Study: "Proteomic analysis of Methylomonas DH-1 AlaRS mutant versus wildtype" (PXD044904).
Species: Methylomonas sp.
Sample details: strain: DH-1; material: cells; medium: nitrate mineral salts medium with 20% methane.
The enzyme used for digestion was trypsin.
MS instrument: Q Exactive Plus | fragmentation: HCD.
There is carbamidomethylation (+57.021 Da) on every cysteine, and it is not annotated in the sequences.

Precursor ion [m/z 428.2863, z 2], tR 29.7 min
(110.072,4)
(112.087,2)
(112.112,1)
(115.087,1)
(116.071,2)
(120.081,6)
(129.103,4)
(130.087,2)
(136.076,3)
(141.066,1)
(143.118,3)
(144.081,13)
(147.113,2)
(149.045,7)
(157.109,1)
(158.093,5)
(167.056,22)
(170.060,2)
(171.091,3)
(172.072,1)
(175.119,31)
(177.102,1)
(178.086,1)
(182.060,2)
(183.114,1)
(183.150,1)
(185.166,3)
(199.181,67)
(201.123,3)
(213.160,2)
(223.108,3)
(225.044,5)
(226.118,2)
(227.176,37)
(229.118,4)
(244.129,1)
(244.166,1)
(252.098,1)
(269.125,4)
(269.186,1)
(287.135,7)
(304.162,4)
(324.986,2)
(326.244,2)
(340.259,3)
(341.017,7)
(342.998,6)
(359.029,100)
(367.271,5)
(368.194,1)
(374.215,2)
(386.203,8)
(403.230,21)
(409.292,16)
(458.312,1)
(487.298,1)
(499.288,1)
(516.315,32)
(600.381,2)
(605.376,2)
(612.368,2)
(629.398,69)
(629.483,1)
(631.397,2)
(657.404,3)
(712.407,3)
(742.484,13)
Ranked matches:
  LLLIVER (prob. 95%)
Modified residues: none; Formula: C40H74N10O10; Monoisotopic mass: 854.5589 Da; Precursor error: -1.0 ppm; Matched intensity: 55%; Bonds covered: 6 of 6; Order not shown by the fragments: none
Annotated peaks:
112.087	immonium R-NH3
157.109	y1-H2O+
158.093	y1-NH3+
175.119	y1+
185.166	IV-CO internal
199.181	a2+
201.123	VE-CO internal
213.160	IV internal
227.176	b2+
229.118	VE internal
287.135	y2-NH3+
304.162	y2+
326.244	LIV internal
340.259	b3+
386.203	y3-NH3+
403.230	y3+
499.288	y4-NH3+
516.315	y4+
612.368	y5-NH3+
629.398	y5+
742.484	y6+